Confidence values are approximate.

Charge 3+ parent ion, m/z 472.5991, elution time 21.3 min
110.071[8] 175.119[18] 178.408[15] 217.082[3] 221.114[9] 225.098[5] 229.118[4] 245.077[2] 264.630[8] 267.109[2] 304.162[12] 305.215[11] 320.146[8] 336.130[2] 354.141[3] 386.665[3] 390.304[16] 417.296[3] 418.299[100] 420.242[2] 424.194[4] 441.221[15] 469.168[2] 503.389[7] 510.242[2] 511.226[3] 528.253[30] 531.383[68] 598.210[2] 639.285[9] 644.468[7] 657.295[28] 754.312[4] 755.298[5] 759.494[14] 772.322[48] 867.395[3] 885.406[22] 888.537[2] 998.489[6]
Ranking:
1. [+304.2071]-LILDESHER 99%
PTMs: a TMTpro tag on the N-terminus
Calculated monoisotopic mass: 1414.7741 Da
Precursor mass error: +1.0 ppm
Explained intensity: 96%
Bond coverage: 8 of 8
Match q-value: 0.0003
Species: Homo sapiens
Measured neutral mass: 1414.775 Da
Termini: one end was not made by the enzyme
Order not fixed by the main ion series: none
Annotated peaks: 110.071 imm H; 175.119 y1; 217.082 int ES; 221.114 y3++; 225.098 int SH; 229.118 int LD; 245.077 int DE; 264.630 y4++; 267.109 int HE; 304.162 y2; 305.215 intact tag; 320.146 y5-H2O++; 336.130 int ESH-H2O; 354.141 int ESH; 386.665 y6++; 390.304 a1; 418.299 b1; 424.194 y3-NH3; 441.221 y3; 469.168 int DESH; 503.389 a2; 510.242 y4-H2O; 511.226 y4-NH3; 528.253 y4; 531.383 b2; 639.285 y5-H2O; 644.468 b3; 657.295 y5; 754.312 y6-H2O; 755.298 y6-NH3; 759.494 b4; 772.322 y6; 867.395 y7-H2O; 885.406 y7; 888.537 b5; 998.489 y8

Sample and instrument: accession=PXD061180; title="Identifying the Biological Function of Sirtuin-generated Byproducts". Sampled organism(s): Homo sapiens. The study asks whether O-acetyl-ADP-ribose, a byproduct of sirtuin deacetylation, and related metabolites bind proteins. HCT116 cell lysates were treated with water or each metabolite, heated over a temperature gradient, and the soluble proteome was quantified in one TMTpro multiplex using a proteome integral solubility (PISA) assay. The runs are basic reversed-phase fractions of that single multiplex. Experimental condition: strain: HCT116; material: cell lysate; extract: soluble fraction after 48-58 °C heat gradient; multiplexed treatments: water control, O-acetyl-ADP-ribose, ADP-ribose, nicotinamide, NAD, AMP (1 mM each). The peptides result from digestion with trypsin. Which instrument and fragmentation? Orbitrap Fusion Lumos and HCD.